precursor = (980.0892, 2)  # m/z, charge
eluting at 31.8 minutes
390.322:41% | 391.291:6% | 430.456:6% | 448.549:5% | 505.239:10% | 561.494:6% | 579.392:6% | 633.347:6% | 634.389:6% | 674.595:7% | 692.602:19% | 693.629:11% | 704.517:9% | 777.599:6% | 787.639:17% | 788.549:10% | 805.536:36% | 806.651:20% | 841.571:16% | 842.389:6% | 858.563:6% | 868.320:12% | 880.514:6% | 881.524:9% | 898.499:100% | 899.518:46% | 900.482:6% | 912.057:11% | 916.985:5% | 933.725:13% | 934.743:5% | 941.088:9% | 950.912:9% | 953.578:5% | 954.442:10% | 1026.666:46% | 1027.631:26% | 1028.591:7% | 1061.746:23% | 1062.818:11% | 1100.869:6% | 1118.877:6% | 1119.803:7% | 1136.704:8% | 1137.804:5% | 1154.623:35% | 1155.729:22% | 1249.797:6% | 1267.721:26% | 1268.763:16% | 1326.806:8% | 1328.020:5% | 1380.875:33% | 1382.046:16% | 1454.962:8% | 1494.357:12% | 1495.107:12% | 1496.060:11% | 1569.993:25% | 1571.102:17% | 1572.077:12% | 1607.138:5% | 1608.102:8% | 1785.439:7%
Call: HSKIIIIKKGHAKDSQR
Confidence: probable, 90%
Monoisotopic mass: 1958.1538 Da | Precursor error: +5.1 ppm | Intensity explained: 24% | Backbone bonds with an ion: 7 of 16 | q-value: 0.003 | From protein: Insulin-like growth factor-binding protein 3 (IGFBP3, P17936) | Protein positions: 169-185 | Order not fixed by the main ion series: H1-I5, G10-A12, S15-R17
What each peak is: y4 505.239, b5 579.392, y5 633.347, y11++ 634.389, b7 805.536, b9 1061.746, y10 1154.623, y11 1267.721, b12 1326.806, y12 1380.875, b13 1454.962, b14 1569.993

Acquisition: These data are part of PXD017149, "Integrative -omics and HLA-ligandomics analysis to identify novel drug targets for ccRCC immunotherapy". Organism: Homo sapiens. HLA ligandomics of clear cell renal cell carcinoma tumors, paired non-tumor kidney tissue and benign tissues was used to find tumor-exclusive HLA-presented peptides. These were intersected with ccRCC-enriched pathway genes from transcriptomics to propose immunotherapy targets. The sample: material: tumor tissue; clinical group: clear cell renal cell carcinoma; extract: HLA class II peptides (Tü39 and L243 immunoprecipitation). Prep note: protease digestion skipped. Instrument used: LTQ Orbitrap. Fragmentation used: CID.